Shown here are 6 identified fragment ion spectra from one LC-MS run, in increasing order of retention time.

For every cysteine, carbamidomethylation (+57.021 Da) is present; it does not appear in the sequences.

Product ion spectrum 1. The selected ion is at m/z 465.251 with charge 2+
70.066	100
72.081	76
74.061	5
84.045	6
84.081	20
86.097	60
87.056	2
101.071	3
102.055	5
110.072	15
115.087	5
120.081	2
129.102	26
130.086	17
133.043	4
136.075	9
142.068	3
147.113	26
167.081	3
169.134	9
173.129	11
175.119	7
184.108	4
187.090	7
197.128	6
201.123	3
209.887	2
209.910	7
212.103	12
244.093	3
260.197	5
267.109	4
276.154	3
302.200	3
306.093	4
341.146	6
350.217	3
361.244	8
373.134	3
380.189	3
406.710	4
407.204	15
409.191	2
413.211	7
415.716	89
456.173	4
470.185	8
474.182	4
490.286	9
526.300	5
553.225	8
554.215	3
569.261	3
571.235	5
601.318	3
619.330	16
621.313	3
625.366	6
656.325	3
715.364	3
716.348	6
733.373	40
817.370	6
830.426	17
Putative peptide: VPNEETLK
Confidence: confident, 99%
Modified residues: none
Residues the ladder does not order: none
Assigned peaks:
70.066  imm. P
415.716  y7(2+)
72.081  imm. V
86.097  imm. L/I
733.373  y6
129.102  y1-H2O
147.113  y1
84.081  imm. K-NH3
830.426  y7
130.086  y1-NH3
619.330  y5
407.204  y7-NH3(2+)
212.103  int PN
169.134  a2
490.286  y4
470.185  int PNEE
361.244  y3
341.146  int PNE
84.045  imm. E-H2O
716.348  y6-NH3
197.128  b2
102.055  imm. E
260.197  y2
571.235  int PNEET
74.061  imm. T
406.710  y7-H2O(2+)
184.108  int PN-CO
474.182  int NEET
244.093  int NE
601.318  y5-H2O
373.134  int NEE
569.261  b5
715.364  y6-H2O
87.056  imm. N

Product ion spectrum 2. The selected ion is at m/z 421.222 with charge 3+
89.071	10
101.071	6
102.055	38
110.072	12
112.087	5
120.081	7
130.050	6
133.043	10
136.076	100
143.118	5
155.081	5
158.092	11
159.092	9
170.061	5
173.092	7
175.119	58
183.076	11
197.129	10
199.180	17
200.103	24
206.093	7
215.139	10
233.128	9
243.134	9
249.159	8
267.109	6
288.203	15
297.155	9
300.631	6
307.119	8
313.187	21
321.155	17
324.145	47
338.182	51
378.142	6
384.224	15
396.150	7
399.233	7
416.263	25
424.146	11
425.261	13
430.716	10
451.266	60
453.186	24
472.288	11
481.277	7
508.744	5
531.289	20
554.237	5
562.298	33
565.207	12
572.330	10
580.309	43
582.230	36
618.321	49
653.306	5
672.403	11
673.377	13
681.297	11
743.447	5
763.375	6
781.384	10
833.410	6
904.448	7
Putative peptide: AQLAPYSDQLR
Confidence: confident, 99%
Modified residues: none
Residues the ladder does not order: A1-Q2
Assigned peaks:
136.076  imm. Y
175.119  y1
618.321  y5
416.263  y3
200.103  b2
313.187  b3
531.289  y4
288.203  y2
384.224  b4
158.092  y1-NH3
183.076  b2-NH3
781.384  y6
430.716  y7-H2O(2+)
481.277  b5
399.233  y3-NH3
101.071  imm. Q
763.375  y6-H2O
112.087  imm. R-NH3
Apparently also in the isolation window: WHEEVEIYR/3 at m/z 420.87, with b2 324.145, y2 338.182, y3 451.266, b3 453.186, y4 580.309, b4 582.230, b5 681.297

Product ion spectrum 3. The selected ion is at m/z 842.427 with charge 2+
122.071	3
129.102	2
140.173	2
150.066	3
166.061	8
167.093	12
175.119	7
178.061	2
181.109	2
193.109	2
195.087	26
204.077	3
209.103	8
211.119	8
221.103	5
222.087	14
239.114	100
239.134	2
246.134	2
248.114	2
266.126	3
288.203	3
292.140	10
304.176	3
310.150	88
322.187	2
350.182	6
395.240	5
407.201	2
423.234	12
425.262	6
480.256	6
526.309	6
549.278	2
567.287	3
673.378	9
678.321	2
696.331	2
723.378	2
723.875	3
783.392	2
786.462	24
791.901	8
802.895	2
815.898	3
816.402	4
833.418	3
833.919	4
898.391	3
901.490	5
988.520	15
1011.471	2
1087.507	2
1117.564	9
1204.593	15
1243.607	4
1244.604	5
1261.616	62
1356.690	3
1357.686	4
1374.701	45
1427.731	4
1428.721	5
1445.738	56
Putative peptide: THALGSESDIFTHLR
Confidence: confident, 99%
Modified residues: none
Residues the ladder does not order: none
Assigned peaks:
239.114  b2
310.150  b3
1261.616  y11
1445.738  y13
1374.701  y12
786.462  y6
988.520  y8
1204.593  y10
423.234  b4
292.140  b3-H2O
1117.564  y9
673.378  y5
209.103  int HA
211.119  a2
791.901  y14(2+)
175.119  y1
526.309  y4
425.262  y3
480.256  b5
221.103  b2-H2O
901.490  y7
395.240  a4
1428.721  y13-NH3
1244.604  y11-H2O M+1
1427.731  y13-H2O
1357.686  y12-NH3
1243.607  y11-H2O
833.919  p-NH3(2+)
288.203  y2
898.391  b9
723.875  y13(2+) M+1
833.418  p-H2O(2+)
567.287  b6
1356.690  y12-H2O
723.378  y13(2+)
783.392  y14-NH3(2+)
181.109  int HA-CO
696.331  b7
549.278  b6-H2O
1011.471  b10
678.321  b7-H2O
322.187  int HAL

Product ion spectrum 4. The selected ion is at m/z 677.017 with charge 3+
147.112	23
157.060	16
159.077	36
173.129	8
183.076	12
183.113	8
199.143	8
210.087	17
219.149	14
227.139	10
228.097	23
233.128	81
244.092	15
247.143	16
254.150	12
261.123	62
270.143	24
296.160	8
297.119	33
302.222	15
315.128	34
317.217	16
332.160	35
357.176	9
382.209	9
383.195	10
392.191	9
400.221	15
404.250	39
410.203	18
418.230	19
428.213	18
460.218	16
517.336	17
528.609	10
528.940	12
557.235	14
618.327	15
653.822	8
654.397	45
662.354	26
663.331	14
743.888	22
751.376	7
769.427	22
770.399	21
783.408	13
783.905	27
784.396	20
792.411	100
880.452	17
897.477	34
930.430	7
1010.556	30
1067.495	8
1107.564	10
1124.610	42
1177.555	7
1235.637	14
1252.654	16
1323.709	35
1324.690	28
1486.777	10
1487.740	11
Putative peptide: ASSSLPYAQNLQDHLSGLK
Confidence: confident, 99%
Modified residues: none
Residues the ladder does not order: A1-S2, S3-L5, G17-L18
Assigned peaks:
792.411  y14(2+)
233.128  int PY-CO
261.123  int PY
654.397  y6
1124.610  y10
404.250  y4
159.077  b2
332.160  int PYA
1323.709  y12
897.477  y8
315.128  b4-H2O
1010.556  y9
783.905  y14-NH3(2+)
662.354  y12(2+)
228.097  b3-H2O
147.112  y1
743.888  y13(2+)
769.427  y7
428.213  b5-H2O
517.336  y5
880.452  y8-NH3
460.218  int PYAQ
1252.654  y11
317.217  y3
244.092  int QD
618.327  y11-NH3(2+)
1235.637  y11-NH3
783.408  y14-H2O(2+)
1486.777  y13
1107.564  y10-NH3
357.176  int LQD

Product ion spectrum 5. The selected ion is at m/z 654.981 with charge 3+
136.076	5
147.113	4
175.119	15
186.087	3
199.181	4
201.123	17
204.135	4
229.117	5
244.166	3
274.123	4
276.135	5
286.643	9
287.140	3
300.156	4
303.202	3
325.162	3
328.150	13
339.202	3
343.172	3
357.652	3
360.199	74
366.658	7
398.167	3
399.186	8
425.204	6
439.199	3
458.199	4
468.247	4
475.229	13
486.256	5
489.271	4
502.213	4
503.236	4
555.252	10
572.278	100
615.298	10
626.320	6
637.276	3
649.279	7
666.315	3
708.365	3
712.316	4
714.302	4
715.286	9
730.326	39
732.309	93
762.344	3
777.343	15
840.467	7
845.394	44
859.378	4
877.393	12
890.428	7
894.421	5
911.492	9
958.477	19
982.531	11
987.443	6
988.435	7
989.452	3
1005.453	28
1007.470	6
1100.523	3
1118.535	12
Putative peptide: NLKEEDFELLCPDGQR
Confidence: probable, 90%
Modified residues: only the fixed ones
Residues the ladder does not order: N1-E8, G14-Q15
Assigned peaks:
572.278  y5
732.309  y6
360.199  y3
845.394  y7
1005.453  b8
958.477  y8
175.119  y1
475.229  y4
1118.535  b9
555.252  y5-NH3
286.643  y5(2+)
715.286  y6-NH3
366.658  y6(2+)
988.435  b8-NH3
987.443  b8-H2O
502.213  int KEED
274.123  int LC
712.316  b6-NH3
468.247  b4-NH3
859.378  b7-NH3
458.199  y4-NH3
714.302  y6-H2O
343.172  y3-NH3
1100.523  b9-H2O
398.167  int PDGQ
357.652  y6-H2O(2+)
339.202  b3-NH3
186.087  int GQ

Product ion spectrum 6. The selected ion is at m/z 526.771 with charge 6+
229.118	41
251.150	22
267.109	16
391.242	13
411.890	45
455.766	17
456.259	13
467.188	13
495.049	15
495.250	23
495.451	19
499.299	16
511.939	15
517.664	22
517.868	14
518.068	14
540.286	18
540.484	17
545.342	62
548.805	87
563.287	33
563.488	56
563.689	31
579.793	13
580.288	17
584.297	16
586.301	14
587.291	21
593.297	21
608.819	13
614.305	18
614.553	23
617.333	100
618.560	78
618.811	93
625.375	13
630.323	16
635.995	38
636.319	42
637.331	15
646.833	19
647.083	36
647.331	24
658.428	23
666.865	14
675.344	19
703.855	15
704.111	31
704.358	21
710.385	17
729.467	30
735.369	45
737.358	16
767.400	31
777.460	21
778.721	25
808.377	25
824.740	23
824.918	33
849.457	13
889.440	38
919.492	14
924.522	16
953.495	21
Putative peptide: ETLDLLHEEAVKEDNSVHWERPQKPR
Confidence: probable, 90%
Modified residues: none
Residues the ladder does not order: E1-H7, E8-V11, P22-R26
Assigned peaks:
617.333  y9(2+)
548.805  y8(2+)
411.890  y9(3+)
635.995  y15(3+)
889.440  y14(2+)
824.918  y13(2+)
767.400  y12(2+)
778.721  y19(3+)
593.297  y14(3+)
953.495  y15(2+)
540.286  y8-NH3(2+)
455.766  y7(2+)
710.385  y11(2+)
511.939  y12(3+)
666.865  y10(2+)
467.188  int HEEA
608.819  y9-NH3(2+)
391.242  y6(2+)
625.375  y5

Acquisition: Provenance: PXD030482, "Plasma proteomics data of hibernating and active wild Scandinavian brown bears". Organism(s): Ursus arctos arctos. Sample details: material: blood plasma (EDTA); extract: 50K MWCO filter permeate. Digestion was done with trypsin. Mass spectrometer Q Exactive HF, fragmentation HCD.